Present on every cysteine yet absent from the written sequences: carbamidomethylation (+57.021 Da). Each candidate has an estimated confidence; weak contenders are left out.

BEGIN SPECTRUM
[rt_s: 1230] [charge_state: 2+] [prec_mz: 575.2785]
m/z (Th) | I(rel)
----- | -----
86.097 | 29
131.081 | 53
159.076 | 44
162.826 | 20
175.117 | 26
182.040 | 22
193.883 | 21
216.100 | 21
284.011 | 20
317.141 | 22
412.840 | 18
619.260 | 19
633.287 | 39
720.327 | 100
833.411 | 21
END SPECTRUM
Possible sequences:
1. SAGTLSGGESQR	firm
Modified residues: none; Bonds covered: 6 of 11; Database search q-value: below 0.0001; Species: Streptococcus pneumoniae; Precursor neutral mass: 1148.542 Da
Interpreted peaks: 175.117 is y(1) +R; 633.287 is y(6); 720.327 is y(7) +S; 833.411 is y(8) +L; 159.076 is b(2) +SA; 216.100 is b(3) +G; 317.141 is b(4) +T; 131.081 is a(2); 86.097 is Imm-L/I

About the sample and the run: The study covers Streptococcus pneumoniae TIGR4 and Streptococcus pneumoniae D39. Filtered lysates separated on Superdex 75 SEC; fractions 4-5 concentrated (10 kDa cutoff), run on 12% SDS-PAGE, Coomassie-stained bands excised and trypsin-digested; LC-MS/MS on Q Exactive HF. Protein digestion was performed with trypsin. Instrument for these spectra: Q Exactive HF.